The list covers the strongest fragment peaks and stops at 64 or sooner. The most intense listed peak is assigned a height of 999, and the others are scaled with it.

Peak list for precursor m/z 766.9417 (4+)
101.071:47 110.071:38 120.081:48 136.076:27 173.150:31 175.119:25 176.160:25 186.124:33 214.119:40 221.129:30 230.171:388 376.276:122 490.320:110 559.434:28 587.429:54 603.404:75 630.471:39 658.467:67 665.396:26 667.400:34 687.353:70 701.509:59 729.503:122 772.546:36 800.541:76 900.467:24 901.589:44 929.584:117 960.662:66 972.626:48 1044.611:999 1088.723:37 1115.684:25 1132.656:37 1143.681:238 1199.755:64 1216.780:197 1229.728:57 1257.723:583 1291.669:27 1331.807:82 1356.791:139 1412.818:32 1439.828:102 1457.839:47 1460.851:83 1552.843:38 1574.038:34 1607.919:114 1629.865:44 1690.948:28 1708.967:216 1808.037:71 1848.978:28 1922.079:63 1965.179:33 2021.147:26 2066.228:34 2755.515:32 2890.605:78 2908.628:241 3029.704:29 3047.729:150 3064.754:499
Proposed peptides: {"(tmt)-K(tmt)AAAEDVNVTFEDQQK(tmt)INK(tmt)": "high, 99%"}
Molecular formula: C124[13C]16H230N30[15N]4O41 | Cleavages seen: 18 of 18 | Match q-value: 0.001 | Protein: Prefoldin subunit 4 (PFDN4, Q9NQP4) | Location: 7-25 | Residues whose order the peaks leave open: none
Peak identities: 101.071 (immonium Q) | 120.081 (immonium F) | 186.124 (int(VN-CO)) | 214.119 (int(VN)) | 230.171 (tag ion) | 376.276 (y(1)) | 490.320 (y(2)) | 559.434 (a(1)) | 587.429 (b(1)) | 603.404 (y(3)) | 630.471 (a(2)) | 658.467 (b(2)) | 701.509 (a(3)) | 729.503 (b(3)) | 772.546 (a(4)) | 800.541 (b(4)) | 901.589 (a(5)) | 929.584 (b(5)) | 960.662 (y(4)) | 1044.611 (b(6)) | 1088.723 (y(5)) | 1115.684 (a(7)) | 1143.681 (b(7)) | 1199.755 (y(6)-NH3) | 1216.780 (y(6)) | 1229.728 (a(8)) | 1257.723 (b(8)) | 1331.807 (y(7)) | 1356.791 (b(9)) | 1439.828 (b(10)-H2O) | 1457.839 (b(10)) | 1460.851 (y(8)) | 1607.919 (y(9)) | 1690.948 (y(10)-H2O) | 1708.967 (y(10)) | 1808.037 (y(11)) | 1848.978 (b(13)) | 1922.079 (y(12)) | 2021.147 (y(13)) | 3064.754 (parent)

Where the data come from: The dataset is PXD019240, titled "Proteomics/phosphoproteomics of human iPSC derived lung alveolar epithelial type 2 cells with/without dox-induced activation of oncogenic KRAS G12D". Sample source (organism): Homo sapiens. Experimental condition: strain: iPSC line with NKX2-1 GFP and SFTPC tdTomato reporters; material: iPSC-derived alveolar epithelial type 2 cells; genotype: doxycycline-inducible KRAS G12D in AAVS1; extract: whole proteome; tmt mix: doxycycline vs vehicle. The protease used was trypsin. Acquisition instrument: Q Exactive HF-X. The peak lists were processed by MaxQuant, which moves fragments of known charge to their 1+ m/z.